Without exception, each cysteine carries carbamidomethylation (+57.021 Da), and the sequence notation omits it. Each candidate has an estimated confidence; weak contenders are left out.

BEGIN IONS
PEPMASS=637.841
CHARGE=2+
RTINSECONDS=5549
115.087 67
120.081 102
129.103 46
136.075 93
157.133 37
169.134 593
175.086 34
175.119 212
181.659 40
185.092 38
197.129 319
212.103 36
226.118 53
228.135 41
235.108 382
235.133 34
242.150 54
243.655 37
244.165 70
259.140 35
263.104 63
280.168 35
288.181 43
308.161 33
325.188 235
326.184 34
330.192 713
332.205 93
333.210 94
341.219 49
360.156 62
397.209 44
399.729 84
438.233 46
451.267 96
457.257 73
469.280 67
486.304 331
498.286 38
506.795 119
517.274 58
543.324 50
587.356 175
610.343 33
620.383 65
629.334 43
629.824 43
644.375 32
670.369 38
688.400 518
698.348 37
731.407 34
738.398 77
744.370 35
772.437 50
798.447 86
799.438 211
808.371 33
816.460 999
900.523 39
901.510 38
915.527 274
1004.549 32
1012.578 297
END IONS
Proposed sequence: DFPVQTTPLTR 0.99
PTMs: none
Molecular formula: C57H91N15O18
Calculated monoisotopic mass: 1273.6667 Da
Share of listed intensity explained: 66%
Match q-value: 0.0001
Protein match: Lysine--tRNA ligase 1 (lysS1, P9WFU9)
Taxon: Mycobacterium tuberculosis
Peak identities: 120.081 -> F immonium | 169.134 -> int PV-CO | 175.119 -> y1 | 197.129 -> int PV | 228.135 -> int VQ | 235.108 -> a2 | 259.140 -> y2-NH3 | 263.104 -> b2 | 325.188 -> int PVQ | 360.156 -> b3 | 399.729 -> y7-H2O++ | 469.280 -> y4-NH3 | 486.304 -> y4 | 506.795 -> y9++ | 587.356 -> y5 | 629.334 -> precursor-NH3++ | 688.400 -> y6 | 798.447 -> y7-H2O | 799.438 -> y7-NH3 | 816.460 -> y7 | 915.527 -> y8 | 1012.578 -> y9

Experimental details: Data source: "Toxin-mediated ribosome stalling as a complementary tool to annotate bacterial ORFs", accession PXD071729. The material is from Mycobacterium tuberculosis H37Rv. Proteins were digested with trypsin. Acquired on Orbitrap Eclipse.